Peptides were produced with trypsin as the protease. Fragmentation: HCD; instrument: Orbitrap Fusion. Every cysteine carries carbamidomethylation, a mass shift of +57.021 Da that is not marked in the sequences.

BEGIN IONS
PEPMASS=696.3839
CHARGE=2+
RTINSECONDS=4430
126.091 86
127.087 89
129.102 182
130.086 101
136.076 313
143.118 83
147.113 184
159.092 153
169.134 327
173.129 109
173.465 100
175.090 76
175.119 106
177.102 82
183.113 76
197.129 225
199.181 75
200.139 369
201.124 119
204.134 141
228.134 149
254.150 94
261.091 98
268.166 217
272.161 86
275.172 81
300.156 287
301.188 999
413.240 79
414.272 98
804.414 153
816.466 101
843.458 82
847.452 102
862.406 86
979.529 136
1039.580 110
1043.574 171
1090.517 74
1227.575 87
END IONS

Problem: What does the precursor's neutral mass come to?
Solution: 1390.753 Da [(m/z − 1.00728) × 2].

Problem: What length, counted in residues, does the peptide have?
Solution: 13 residues long.

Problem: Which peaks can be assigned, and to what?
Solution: 147.113 = y1 +K, 204.134 = y2 +G, 301.188 = y3 +P, 414.272 = y4 +I, 816.466 = y8, 979.529 = y9 +Y, 300.156 = b3 +ADI, 413.240 = b4 +L, 129.102 = y1-H2O, 130.086 = y1-NH3, 272.161 = a3, 173.129 = internal-SL-CO, 183.113 = internal-SL-H2O, 201.124 = internal-SL, 268.166 = internal-IPG, 136.076 = immonium Y

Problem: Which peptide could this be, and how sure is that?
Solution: ADILYAMSLIPGK (0.99)

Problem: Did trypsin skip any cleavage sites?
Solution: Zero.